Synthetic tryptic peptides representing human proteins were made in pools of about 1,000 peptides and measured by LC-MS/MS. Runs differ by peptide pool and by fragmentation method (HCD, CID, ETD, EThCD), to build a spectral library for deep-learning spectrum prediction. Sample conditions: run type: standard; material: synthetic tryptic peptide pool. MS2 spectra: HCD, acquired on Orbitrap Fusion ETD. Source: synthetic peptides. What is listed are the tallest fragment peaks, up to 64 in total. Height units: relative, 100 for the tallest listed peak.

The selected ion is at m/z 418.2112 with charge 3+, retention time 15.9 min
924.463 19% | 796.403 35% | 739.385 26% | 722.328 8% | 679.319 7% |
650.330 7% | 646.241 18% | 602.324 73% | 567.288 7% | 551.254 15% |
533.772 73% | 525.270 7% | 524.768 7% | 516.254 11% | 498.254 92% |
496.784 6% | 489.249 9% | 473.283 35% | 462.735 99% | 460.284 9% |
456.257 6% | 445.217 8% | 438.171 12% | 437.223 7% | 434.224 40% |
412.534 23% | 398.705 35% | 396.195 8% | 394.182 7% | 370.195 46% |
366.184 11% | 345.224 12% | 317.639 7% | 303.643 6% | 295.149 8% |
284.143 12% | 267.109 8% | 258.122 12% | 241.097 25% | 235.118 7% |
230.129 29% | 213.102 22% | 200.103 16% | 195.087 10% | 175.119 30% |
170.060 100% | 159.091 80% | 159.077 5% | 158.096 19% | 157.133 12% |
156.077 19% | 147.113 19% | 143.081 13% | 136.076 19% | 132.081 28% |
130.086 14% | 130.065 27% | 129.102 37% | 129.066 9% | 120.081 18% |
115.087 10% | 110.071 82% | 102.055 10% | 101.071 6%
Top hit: WAAGAGHEQAVR
How sure: 99%
Elemental formula: C54H81N19O16
Monoisotopic mass: 1251.6109 Da
Precursor error: +0.7 ppm
Bonds covered: 10 of 11
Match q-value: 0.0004
Peptide ends: one end was not made by the enzyme
Ion assignments:
924.463 19% (y9) | 796.403 35% (y7) | 739.385 26% (y6) | 722.328 8% (?) | 679.319 7% (?) |
650.330 7% (?) | 646.241 18% (?) | 602.324 73% (y5) | 567.288 7% (?) | 551.254 15% (?) |
533.772 73% (y11^2) | 525.270 7% (y11-18^2 13C) | 524.768 7% (y11-18^2) | 516.254 11% (?) | 498.254 92% (y10^2) |
496.784 6% (?) | 489.249 9% (y10-18^2) | 473.283 35% (y4) | 462.735 99% (y9^2) | 460.284 9% (?) |
456.257 6% (y4-17) | 445.217 8% (?) | 438.171 12% (?) | 437.223 7% (?) | 434.224 40% (y8^2) |
412.534 23% (precursor-17^3) | 398.705 35% (y7^2) | 396.195 8% (?) | 394.182 7% (?) | 370.195 46% (y6^2) |
366.184 11% (?) | 345.224 12% (y3) | 317.639 7% (?) | 303.643 6% (?) | 295.149 8% (?) |
284.143 12% (?) | 267.109 8% (int HE) | 258.122 12% (b2) | 241.097 25% (?) | 235.118 7% (?) |
230.129 29% (a2) | 213.102 22% (?) | 200.103 16% (int QA) | 195.087 10% (int GH) | 175.119 30% (y1) |
170.060 100% (?) | 159.091 80% (imm(W)) | 159.077 5% (?) | 158.096 19% (?) | 157.133 12% (?) |
156.077 19% (?) | 147.113 19% (?) | 143.081 13% (int AA) | 136.076 19% (?) | 132.081 28% (?) |
130.086 14% (?) | 130.065 27% (?) | 129.102 37% (?) | 129.066 9% (int AG) | 120.081 18% (?) |
115.087 10% (int AA-28) | 110.071 82% (imm(H)) | 102.055 10% (imm(E)) | 101.071 6% (imm(Q))